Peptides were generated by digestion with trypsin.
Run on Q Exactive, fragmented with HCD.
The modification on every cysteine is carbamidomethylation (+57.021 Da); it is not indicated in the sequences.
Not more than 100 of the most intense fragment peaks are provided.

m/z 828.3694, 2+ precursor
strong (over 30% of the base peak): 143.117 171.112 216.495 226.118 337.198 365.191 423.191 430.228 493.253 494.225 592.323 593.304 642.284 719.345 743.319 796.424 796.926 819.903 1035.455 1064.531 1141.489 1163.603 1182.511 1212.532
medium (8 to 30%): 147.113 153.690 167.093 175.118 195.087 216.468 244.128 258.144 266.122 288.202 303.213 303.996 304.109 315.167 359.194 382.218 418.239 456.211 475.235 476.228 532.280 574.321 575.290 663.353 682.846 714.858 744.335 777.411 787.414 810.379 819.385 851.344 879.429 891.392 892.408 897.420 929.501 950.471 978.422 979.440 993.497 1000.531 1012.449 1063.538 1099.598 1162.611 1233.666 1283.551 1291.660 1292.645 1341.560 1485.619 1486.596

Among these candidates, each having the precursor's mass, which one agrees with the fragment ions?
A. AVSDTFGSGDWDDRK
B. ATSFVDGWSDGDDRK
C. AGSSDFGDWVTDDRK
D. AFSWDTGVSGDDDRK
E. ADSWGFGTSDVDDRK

Option A. Compare the matched b and y ions: 14 for A, 5 for B, 3 for C, 3 for D and 3 for E.

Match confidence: 0.99
Assigned peaks: 143.117 (a2), 147.113 (y1), 171.112 (b2), 258.144 (b3), 303.213 (y2), 418.239 (y3), 456.211 (b5-H2O), 642.284 (y11++), 719.345 (y5), 743.319 (y13++), 891.392 (y7), 978.422 (y8), 1035.455 (y9), 1182.511 (y10), 1283.551 (y11), 1485.619 (y13)
Probable second peptide in the scan: GLGHQVATDALVAM(ox)EK, charge 2, m/z 828.43; its peaks: 365.191 (b4), 423.191 (y3), 493.253 (b5), 494.225 (y4), 663.353 (b7), 777.411 (y7), 879.429 (b9), 950.471 (b10), 1064.531 (y10), 1162.611 (b12)